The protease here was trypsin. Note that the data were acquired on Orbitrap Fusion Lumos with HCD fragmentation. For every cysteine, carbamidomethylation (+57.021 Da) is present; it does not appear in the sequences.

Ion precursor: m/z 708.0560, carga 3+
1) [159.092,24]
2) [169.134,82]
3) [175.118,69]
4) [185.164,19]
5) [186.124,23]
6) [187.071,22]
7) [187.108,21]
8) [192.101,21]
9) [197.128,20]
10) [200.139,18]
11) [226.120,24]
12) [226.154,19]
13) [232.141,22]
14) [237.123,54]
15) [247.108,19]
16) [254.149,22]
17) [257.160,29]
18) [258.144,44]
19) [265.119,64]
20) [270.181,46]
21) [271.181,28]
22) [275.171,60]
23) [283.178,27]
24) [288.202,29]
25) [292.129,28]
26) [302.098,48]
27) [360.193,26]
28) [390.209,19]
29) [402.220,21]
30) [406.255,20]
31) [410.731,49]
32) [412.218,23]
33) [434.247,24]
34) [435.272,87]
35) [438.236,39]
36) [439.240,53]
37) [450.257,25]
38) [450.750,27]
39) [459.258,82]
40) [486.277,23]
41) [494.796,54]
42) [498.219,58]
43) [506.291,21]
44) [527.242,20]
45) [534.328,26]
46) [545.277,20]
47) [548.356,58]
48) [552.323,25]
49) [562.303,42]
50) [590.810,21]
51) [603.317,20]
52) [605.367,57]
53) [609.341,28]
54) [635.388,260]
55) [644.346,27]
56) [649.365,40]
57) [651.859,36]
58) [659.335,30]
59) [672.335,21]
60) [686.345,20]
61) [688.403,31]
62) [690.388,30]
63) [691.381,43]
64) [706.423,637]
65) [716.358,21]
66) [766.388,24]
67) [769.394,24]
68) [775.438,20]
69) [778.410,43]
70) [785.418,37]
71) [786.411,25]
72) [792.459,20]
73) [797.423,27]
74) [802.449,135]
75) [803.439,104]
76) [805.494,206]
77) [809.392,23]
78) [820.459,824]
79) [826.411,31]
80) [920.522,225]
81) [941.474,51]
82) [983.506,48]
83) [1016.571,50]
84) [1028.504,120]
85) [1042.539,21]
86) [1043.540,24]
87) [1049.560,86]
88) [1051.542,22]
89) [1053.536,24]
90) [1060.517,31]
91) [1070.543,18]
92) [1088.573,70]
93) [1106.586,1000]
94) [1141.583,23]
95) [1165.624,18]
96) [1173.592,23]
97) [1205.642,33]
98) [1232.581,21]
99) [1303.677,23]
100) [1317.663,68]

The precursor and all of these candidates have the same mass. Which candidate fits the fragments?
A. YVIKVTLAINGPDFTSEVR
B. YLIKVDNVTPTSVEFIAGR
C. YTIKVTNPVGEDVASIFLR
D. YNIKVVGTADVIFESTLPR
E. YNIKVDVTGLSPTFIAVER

YTIKVTNPVGEDVASIFLR, choice C. Ion types: b and y; matched: 2 for A, 2 for B, 21 for C, 2 for D and 3 for E.

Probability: 99%
Matched peaks:
mz,ion
169.134,internal PV-CO
175.118,y1
187.071,internal GE
197.128,internal PV
237.123,a2
247.108,b2-H2O
254.149,internal PVG
258.144,internal VAS
265.119,b2
271.181,y2-NH3
288.202,y2
302.098,internal GED
360.193,b3-H2O
402.220,b7-NH3²⁺
410.731,b7²⁺
412.218,internal VTNP
435.272,y3
450.257,b8-H2O²⁺
450.750,b8-NH3²⁺
459.258,b8²⁺
498.219,internal PVGED
506.291,b4
545.277,y10-NH3²⁺
548.356,y4
605.367,b5
635.388,y5
651.859,y12²⁺
659.335,b12²⁺
688.403,b6-H2O
706.423,b6
792.459,a7
802.449,b7-H2O
803.439,b7-NH3
805.494,y7
820.459,b7
920.522,y8
1016.571,b9
1049.560,y9
1088.573,y10-H2O
1106.586,y10
1205.642,y11
1317.663,b12